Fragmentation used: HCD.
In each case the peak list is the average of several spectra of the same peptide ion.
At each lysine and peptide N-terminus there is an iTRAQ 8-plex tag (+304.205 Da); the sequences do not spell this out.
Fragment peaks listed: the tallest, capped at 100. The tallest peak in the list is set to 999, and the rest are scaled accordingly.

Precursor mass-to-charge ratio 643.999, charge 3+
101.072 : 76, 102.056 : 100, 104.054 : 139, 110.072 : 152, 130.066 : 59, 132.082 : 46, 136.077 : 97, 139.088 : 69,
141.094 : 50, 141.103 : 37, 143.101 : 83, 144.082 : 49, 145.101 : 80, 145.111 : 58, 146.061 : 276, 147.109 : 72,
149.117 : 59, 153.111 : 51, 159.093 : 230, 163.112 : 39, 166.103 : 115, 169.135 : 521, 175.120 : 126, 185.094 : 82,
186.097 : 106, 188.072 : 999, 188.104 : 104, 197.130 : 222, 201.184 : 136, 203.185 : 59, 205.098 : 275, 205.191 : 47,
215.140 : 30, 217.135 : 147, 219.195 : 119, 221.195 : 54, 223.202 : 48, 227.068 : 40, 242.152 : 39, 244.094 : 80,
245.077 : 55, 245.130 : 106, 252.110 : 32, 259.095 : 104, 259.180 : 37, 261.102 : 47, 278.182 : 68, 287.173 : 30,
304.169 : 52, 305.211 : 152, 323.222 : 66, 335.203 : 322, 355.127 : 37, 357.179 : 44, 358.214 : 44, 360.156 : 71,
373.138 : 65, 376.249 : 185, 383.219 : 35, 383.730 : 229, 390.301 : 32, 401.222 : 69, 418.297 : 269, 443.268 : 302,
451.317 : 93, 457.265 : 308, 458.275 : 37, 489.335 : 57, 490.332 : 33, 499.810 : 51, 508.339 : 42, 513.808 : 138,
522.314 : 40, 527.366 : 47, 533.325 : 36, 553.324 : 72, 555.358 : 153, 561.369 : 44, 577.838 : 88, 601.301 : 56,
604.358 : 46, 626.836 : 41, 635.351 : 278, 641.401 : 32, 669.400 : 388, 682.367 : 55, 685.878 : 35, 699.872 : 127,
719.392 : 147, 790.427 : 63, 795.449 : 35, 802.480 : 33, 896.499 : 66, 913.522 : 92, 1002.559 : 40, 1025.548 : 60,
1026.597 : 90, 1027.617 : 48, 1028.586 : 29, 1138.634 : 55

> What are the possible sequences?
LHNPFLQDEMPVW
Estimated probability: 0.99

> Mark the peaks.
101.072,immonium Q
102.056,immonium E
104.054,immonium M
110.072,immonium H
159.093,immonium W
205.098,y1
278.182,b2++
304.169,y2
305.211,cleaved tag
335.203,b3++
355.127,internal QDE-H2O
357.179,internal LQD
358.214,internal PFL
373.138,internal QDE
383.730,b4++
390.301,a1
401.222,y3
418.297,b1
457.265,b5++
513.808,b6++
527.366,a2
555.358,b2
577.838,b7++
601.301,internal PFLQD
626.836,b8-NH3++
635.351,b8++
641.401,a3
669.400,b3
699.872,b9++
896.499,b5-NH3
913.522,b5
1026.597,b6
1027.617,b6 iso1

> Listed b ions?
b1, b2, b3, b4, b5, b6, b7, b8 and b9.

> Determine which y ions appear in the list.
y1, y2 and y3.